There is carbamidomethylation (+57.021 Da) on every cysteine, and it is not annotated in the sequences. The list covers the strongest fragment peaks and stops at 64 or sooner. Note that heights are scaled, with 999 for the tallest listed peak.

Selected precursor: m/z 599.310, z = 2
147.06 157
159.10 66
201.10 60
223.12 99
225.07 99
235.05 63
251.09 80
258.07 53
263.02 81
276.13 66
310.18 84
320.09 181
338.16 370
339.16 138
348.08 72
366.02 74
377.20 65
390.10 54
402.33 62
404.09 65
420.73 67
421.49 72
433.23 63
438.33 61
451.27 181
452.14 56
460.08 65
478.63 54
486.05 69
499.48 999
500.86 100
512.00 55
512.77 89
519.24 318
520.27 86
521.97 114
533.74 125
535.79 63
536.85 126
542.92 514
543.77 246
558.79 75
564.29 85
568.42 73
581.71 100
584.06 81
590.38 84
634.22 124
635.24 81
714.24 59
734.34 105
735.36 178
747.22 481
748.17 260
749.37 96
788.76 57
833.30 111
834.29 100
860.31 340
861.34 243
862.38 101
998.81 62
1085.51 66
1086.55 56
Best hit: ISHILDENEK [99%]
PTMs: none
Theoretical neutral mass: 1196.6037 Da
Share of listed intensity explained: 56%
Protein match: DUF948 domain-containing protein (HMPREF0389_01181, D6GSU4)
Protein's organism: Filifactor alocis
Stretches of unproven order: none
Interpreted peaks: y1+ 147.06 | b2+ 201.10 | y2-H2O+ 258.07 | y2+ 276.13 | a3+ 310.18 | b3-H2O+ 320.09 | b3+ 338.16 | y3+ 390.10 | b4-H2O+ 433.23 | b4+ 451.27 | b4+ isotope 452.14 | y8++ 499.48 | y4+ 519.24 | y4+ isotope 520.27 | y9-H2O++ 533.74 | y9++ 542.92 | b5+ 564.29 | prec-H2O++ 590.38 | y5+ 634.22 | y6+ 747.22 | y6+ isotope 748.17 | y7+ 860.31

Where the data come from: In terms of species, the sample is from Filifactor alocis. Recorded for this sample: material: cells; medium: fastidious anaerobe agar; time: 3 days; extract: tryptic digest (PreOmics iST). Digestion was done with trypsin. Setup: Orbitrap Fusion, HCD. MS2 resolution: low (0.5 m/z tolerance).